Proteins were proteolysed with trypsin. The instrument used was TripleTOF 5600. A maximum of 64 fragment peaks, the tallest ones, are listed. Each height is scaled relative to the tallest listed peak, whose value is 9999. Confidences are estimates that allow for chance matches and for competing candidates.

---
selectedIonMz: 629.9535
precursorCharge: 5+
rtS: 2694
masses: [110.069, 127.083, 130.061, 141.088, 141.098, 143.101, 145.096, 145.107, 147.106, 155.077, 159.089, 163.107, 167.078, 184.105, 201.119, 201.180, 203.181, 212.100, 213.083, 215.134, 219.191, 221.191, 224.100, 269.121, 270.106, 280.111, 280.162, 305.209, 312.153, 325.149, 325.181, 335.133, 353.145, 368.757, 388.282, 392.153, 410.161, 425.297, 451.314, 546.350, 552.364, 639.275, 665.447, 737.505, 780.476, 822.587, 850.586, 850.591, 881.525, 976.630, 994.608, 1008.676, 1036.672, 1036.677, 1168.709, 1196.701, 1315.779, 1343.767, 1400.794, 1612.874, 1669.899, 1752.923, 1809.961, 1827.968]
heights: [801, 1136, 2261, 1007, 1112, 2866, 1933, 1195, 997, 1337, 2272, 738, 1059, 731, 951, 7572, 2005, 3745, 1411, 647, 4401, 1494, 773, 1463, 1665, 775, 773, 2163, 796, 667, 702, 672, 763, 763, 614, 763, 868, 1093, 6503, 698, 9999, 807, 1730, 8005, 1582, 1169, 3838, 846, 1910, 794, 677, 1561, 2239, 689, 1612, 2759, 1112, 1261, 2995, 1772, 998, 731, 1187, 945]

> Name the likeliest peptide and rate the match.
* [iTRAQ8plex]-K[iTRAQ8plex]IWC[Carbamidomethyl]FGPDGTGPNILTDITK[iTRAQ8plex] (prob. 99%)

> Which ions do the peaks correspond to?
y(2) (552.364), b(1) (737.505), y(1) (451.314), b(6) (1400.794), b(4) (1196.701), imm W (159.089), cleaved tag (305.209), y(5) (881.525), b(8) (1612.874), y(3) (665.447), GPD internal (270.106), a(4) (1168.709), y(4) (780.476), a(3) (1008.676), b(5) (1343.767), b(11)-H2O (1809.961), a(2) (822.587), a(5) (1315.779), b(9) (1669.899), b(11) (1827.968), b(2) (850.591), b(10)-H2O (1752.923), b(3) (1036.677), y(6) (994.608)